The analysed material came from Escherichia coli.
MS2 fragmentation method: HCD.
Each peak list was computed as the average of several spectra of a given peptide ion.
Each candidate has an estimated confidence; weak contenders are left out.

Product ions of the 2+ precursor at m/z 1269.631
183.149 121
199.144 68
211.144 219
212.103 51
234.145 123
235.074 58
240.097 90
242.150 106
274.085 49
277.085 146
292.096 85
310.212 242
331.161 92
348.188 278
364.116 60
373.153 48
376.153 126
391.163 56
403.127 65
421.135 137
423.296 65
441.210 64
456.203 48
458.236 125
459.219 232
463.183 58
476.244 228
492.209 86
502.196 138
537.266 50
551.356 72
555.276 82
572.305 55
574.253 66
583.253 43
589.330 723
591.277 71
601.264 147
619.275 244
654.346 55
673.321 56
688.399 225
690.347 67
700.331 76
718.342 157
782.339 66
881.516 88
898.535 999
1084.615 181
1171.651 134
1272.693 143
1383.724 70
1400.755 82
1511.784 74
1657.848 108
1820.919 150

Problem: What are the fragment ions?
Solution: y(2)+ at 234.145, y(3)+ at 348.188, y(4)+ at 476.244, y(5)+ at 589.330, y(6)+ at 688.399, y(8)+ at 898.535, y(9)+ at 1084.615, y(10)+ at 1171.651, y(11)+ at 1272.693, y(12)+ at 1400.755, y(14)+ at 1657.848, y(15)+ at 1820.919, b(2)+ at 199.144, b(6)+ at 619.275, b(7)+ at 718.342, y(3)-NH3+ at 331.161, y(4)-H2O+ at 458.236, y(4)-NH3+ at 459.219, y(5)-NH3+ at 572.305, y(8)-NH3+ at 881.516, y(12)-NH3+ at 1383.724, y(13)-NH3+ at 1511.784, b(6)-CH4SO+ at 555.276, b(6)-H2O+ at 601.264, b(7)-CH4SO+ at 654.346, b(7)-H2O+ at 700.331, a(6)+ at 591.277, a(7)+ at 690.347, int PL-CO at 183.149, int PL at 211.144, int SM[+15.9949] at 235.074, int LQ at 242.150, int GSM[+15.9949]-H2O at 274.085, int M[+15.9949]E at 277.085, int GSM[+15.9949] at 292.096, int PLV at 310.212, int SM[+15.9949]E at 364.116, int M[+15.9949]EV at 376.153, int VGSM[+15.9949] at 391.163, int GSM[+15.9949]E at 421.135, int PLVL at 423.296, int SM[+15.9949]EV at 463.183, int PLVLQ at 551.356

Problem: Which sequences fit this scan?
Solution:
* VVGSM[+15.9949]EVYEQQTSWPLVLQNSK: 99%

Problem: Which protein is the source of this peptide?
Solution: Trimethylamine-N-oxide reductase 1 (torA, P33225), residues 202 to 223.

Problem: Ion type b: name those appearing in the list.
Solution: b2, b6 and b7.

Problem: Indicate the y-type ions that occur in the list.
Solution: y2, y3, y4, y5, y6, y8, y9, y10, y11, y12, y14 and y15.